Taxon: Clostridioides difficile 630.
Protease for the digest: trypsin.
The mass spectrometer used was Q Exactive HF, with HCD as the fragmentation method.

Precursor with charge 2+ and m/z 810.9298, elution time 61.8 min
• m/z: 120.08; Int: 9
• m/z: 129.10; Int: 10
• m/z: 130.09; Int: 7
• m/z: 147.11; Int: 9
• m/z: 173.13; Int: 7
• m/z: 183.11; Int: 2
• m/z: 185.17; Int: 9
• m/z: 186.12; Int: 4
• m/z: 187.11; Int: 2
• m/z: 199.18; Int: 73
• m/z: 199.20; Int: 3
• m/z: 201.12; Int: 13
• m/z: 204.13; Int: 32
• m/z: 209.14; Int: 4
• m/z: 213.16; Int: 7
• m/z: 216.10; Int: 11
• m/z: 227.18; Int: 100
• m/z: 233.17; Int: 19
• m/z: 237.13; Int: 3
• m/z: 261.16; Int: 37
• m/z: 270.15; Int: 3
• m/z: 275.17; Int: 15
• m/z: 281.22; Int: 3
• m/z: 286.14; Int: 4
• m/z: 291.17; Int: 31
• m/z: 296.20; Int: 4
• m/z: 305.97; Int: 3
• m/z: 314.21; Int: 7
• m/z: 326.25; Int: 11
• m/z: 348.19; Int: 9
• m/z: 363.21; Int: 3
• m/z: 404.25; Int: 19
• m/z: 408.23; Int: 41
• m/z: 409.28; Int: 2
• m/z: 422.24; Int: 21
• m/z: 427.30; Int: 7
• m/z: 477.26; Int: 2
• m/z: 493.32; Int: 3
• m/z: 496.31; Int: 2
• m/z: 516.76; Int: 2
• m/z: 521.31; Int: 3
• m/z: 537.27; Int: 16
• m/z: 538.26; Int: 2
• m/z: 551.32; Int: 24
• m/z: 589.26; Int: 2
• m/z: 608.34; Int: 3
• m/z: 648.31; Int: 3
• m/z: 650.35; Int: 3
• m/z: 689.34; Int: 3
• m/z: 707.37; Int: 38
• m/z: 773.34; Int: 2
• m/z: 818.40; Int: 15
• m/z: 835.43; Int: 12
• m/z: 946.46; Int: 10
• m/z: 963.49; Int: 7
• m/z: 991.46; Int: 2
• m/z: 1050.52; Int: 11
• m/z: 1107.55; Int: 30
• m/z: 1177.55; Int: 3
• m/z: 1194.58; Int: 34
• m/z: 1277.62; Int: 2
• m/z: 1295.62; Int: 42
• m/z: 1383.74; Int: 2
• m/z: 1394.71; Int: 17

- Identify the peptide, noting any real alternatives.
  ILVTSGSQQGLDFAGK
Match confidence: 0.99

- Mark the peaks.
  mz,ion
120.08,imm(F)
129.10,y1-H2O
130.09,y1-NH3
147.11,y1
173.13,int. VT-CO
183.11,int. VT-H2O
185.17,int. LV-CO
186.12,y2-H2O
187.11,y2-NH3
199.18,a2
201.12,int. VT
204.13,y2
213.16,int. LV
216.10,int. SQ
227.18,b2
275.17,y3
286.14,int. GLD
296.20,int. LVT-H2O
314.21,int. LVT
326.25,b3
409.28,b4-H2O
422.24,y4
427.30,b4
496.31,b5-H2O
516.76,y10-H2O^2
537.27,y5
648.31,y13^2
650.35,y6
689.34,y14-NH3^2
707.37,y7
818.40,y8-NH3
835.43,y8
946.46,y9-NH3
963.49,y9
1050.52,y10
1107.55,y11
1177.55,y12-NH3
1194.58,y12
1277.62,y13-H2O
1295.62,y13
1394.71,y14

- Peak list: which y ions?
  y1, y2, y3, y4, y5, y6, y7, y8, y9, y10, y11, y12, y13 and y14.

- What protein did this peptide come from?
  Aminotransferase (CD630_36640, Q181R8), residues 95 to 110.

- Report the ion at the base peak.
  m/z 227.18 represents b2, namely the first 2 residues (IL), charge 1+.